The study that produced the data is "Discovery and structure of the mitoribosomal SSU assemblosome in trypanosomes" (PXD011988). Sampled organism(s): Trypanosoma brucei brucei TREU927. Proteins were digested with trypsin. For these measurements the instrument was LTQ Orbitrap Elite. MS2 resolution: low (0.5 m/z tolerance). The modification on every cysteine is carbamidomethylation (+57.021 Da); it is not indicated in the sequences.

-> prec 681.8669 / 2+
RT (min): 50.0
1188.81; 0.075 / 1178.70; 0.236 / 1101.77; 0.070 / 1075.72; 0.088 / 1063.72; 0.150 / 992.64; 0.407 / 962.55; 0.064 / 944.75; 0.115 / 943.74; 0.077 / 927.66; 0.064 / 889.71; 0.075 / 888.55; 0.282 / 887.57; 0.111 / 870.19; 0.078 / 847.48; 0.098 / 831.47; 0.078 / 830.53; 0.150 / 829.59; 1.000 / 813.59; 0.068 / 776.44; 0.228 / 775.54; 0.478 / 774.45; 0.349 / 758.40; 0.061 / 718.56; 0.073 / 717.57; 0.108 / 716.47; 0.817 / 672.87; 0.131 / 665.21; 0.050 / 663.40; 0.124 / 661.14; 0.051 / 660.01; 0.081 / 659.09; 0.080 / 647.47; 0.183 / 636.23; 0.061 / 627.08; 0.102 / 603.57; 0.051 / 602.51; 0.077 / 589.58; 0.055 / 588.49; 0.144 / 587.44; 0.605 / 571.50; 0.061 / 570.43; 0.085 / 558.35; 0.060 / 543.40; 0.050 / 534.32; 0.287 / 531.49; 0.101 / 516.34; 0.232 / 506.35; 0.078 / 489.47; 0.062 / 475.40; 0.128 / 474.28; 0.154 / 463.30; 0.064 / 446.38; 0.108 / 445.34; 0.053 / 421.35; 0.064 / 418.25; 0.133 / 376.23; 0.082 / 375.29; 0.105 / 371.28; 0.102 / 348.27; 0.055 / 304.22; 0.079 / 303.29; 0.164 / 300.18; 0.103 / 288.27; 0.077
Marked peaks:
* 288.27 = y2
* 587.44 = y5
* 716.47 = y6
* 829.59 = y7
* 992.64 = y8
* 1063.72 = y9
* 1178.70 = y10
* 300.18 = b3
* 371.28 = b4
* 534.32 = b5
* 647.47 = b6
* 847.48 = b8
* 962.55 = b9
* 1075.72 = b10
* 1188.81 = b11
* 570.43 = y5-NH3
* 758.40 = b7-H2O
* 506.35 = a5
* 516.34 = b5-H2O or y4
* 672.87 = parent-H2O(2+)
* 588.49 = y5 isotope
* 717.57 = y6 isotope
* 830.53 = y7 isotope
Candidate: IADAYLEADILR
ID confidence: 0.99
Theoretical neutral mass: 1361.7191 Da | Matched intensity: 55% | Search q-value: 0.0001 | Protein: RESC1/2 CYTH-like domain-containing protein (28H13.250, Q586X1) | Protein positions: 368-379 | Order not shown by the fragments: I1-A2